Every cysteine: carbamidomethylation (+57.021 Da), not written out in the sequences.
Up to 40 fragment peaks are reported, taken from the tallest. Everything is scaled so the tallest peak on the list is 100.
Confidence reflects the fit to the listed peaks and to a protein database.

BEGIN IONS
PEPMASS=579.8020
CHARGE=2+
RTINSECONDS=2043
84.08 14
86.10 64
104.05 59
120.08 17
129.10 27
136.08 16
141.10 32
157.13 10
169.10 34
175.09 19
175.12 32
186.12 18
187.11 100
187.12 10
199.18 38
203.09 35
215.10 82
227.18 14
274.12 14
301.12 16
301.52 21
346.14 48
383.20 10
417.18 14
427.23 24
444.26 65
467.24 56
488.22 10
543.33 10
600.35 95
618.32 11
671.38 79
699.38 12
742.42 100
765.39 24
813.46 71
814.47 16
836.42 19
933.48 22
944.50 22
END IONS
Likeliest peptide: DVMAAAGVPTAR (99%)
Formula: C48H83N15O16S | Theoretical neutral mass: 1157.5863 Da | Intensity explained: 63% | Measured neutral mass: 1157.589 Da
Fragment ions: 104.05 M immonium, 175.09 internal-MA-CO, 175.12 y1, 187.11 a2, 203.09 internal-MA, 215.10 b2, 274.12 internal-MAA, 346.14 b3, 417.18 b4, 427.23 y4-NH3, 444.26 y4, 543.33 y5, 600.35 y6, 671.38 y7, 742.42 y8, 813.46 y9, 944.50 y10

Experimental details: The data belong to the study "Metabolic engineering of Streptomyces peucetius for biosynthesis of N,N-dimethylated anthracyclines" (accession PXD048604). organism=Streptomyces peucetius subsp. caesius. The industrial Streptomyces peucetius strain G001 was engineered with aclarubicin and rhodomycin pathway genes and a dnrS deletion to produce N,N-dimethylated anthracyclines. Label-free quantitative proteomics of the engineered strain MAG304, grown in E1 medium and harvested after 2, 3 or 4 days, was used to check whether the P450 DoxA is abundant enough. The protease here was trypsin. The mass spectrometer used was Q Exactive HF, with HCD as the fragmentation method.